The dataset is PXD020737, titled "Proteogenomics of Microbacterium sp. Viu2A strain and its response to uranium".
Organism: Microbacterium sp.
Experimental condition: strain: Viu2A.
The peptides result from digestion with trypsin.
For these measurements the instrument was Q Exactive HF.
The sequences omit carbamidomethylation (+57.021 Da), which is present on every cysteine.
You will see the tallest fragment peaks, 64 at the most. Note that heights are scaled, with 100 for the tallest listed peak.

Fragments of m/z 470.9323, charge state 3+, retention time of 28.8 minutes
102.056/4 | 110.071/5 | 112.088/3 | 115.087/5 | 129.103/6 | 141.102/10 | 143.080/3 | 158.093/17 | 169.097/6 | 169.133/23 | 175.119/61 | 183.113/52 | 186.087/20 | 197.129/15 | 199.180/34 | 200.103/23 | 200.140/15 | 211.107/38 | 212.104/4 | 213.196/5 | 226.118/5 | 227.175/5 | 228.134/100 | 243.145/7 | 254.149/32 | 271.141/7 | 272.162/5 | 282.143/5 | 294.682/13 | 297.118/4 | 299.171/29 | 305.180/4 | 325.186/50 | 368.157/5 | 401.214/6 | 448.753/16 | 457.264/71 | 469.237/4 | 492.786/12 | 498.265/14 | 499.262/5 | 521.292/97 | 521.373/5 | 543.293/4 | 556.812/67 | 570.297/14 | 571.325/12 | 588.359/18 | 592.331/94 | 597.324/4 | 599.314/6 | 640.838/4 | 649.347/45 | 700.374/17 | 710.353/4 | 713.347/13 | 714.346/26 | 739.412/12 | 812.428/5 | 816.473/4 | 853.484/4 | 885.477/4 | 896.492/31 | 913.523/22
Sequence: LNAAGAPVEGTVRR - 0.99
Elemental formula: C59H103N21O19
Calculated mass: 1409.7739 Da
Precursor mass error: +0.8 ppm
Explained intensity: 77%
Bond coverage: 9 of 13
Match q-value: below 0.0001
Observed mass: 1409.775 Da
Fragment ions:
102.056/4 (imm. E) | 110.071/5 (none) | 112.088/3 (imm. R-NH3) | 115.087/5 (AA-CO internal) | 129.103/6 (none) | 141.102/10 (AP-CO internal) | 143.080/3 (AA internal) | 158.093/17 (y1-NH3) | 169.097/6 (AP internal) | 169.133/23 (PV-CO internal) | 175.119/61 (y1) | 183.113/52 (none) | 186.087/20 (NA internal) | 197.129/15 (PV internal) | 199.180/34 (none) | 200.103/23 (AAG internal) | 200.140/15 (a2) | 211.107/38 (b2-NH3) | 212.104/4 (none) | 213.196/5 (none) | 226.118/5 (GAP internal) | 227.175/5 (none) | 228.134/100 (b2) | 243.145/7 (none) | 254.149/32 (none) | 271.141/7 (AAGA internal) | 272.162/5 (none) | 282.143/5 (b3-NH3) | 294.682/13 (y5++) | 297.118/4 (none) | 299.171/29 (b3) | 305.180/4 (none) | 325.186/50 (GAPV internal) | 368.157/5 (none) | 401.214/6 (none) | 448.753/16 (y8-NH3++) | 457.264/71 (y8++) | 469.237/4 (none) | 492.786/12 (y9++) | 498.265/14 (b6) | 499.262/5 (none) | 521.292/97 (y10++) | 521.373/5 (none) | 543.293/4 (none) | 556.812/67 (y11++) | 570.297/14 (none) | 571.325/12 (y5-NH3) | 588.359/18 (y5) | 592.331/94 (y12++) | 597.324/4 (none) | 599.314/6 (none) | 640.838/4 (y13-NH3++) | 649.347/45 (y13++) | 700.374/17 (y6-NH3) | 710.353/4 (none) | 713.347/13 (none) | 714.346/26 (none) | 739.412/12 (none) | 812.428/5 (none) | 816.473/4 (y7) | 853.484/4 (none) | 885.477/4 (none) | 896.492/31 (y8-NH3) | 913.523/22 (y8)